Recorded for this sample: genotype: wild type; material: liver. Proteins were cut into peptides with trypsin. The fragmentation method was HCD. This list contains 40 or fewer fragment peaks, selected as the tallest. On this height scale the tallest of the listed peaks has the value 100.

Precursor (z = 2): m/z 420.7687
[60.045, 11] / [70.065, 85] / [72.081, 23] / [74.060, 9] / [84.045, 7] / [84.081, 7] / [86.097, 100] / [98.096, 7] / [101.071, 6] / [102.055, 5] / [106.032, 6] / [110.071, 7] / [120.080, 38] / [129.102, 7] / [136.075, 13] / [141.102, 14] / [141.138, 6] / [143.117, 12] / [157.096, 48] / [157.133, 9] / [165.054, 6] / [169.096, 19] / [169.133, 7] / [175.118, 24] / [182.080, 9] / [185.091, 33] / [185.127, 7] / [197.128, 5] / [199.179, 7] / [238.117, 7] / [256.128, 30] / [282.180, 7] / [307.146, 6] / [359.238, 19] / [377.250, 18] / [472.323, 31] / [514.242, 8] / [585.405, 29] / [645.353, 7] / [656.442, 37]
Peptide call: SPALIALR (99%)
Elemental formula: C38H69N11O10
Monoisotopic mass: 839.5229 Da
Share of listed intensity explained: 71%
Bonds covered: 6 of 7
Precursor neutral mass: 839.523 Da
Annotation:
y1: 175.118
y3: 359.238
y4: 472.323
y5: 585.405
y6: 656.442
y7²⁺: 377.250
b2: 185.091
b3: 256.128
b3-H2O: 238.117
a1: 60.045
a2: 157.096
internal-PA-CO: 141.102
internal-AL-CO: 157.133
internal-PA: 169.096
internal-AL: 185.127
internal-PAL: 282.180
imm. P: 70.065
imm. L/I: 86.097